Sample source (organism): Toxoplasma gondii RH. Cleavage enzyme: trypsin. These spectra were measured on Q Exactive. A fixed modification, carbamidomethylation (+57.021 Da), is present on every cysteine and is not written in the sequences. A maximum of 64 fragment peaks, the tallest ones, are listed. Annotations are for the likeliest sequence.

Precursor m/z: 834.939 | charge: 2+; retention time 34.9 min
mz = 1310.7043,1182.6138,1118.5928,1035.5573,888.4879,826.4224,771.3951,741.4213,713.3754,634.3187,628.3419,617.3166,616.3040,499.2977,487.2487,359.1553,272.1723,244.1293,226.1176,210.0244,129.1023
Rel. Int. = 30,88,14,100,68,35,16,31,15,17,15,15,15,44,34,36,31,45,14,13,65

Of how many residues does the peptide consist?
Peptide length = 13 residues.

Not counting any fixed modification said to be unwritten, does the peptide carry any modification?
Negative.

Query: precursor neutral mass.
It comes to 1667.863 Da, via (m/z − 1.00728) × 2.

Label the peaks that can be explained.
272.1723 is y2, 499.2977 is y4, 628.3419 is y5, 741.4213 is y6, 888.4879 is y7, 1035.5573 is y8, 1182.6138 is y9, 1310.7043 is y10, 713.3754 is y11^2, 244.1293 is b2, 359.1553 is b3, 487.2487 is b4, 634.3187 is b5, 226.1176 is b2-H2O, 616.3040 is b5-H2O, 826.4224 is precursor-NH3^2

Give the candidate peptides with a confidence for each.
{"KDDKFFFLELNPR": "very strong, 99%"}

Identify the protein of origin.
Acetyl-CoA carboxylase ACC1 (TGVEG_221320, B9QH60), residues 647 to 659 (not unique: other genes encoding it, 1).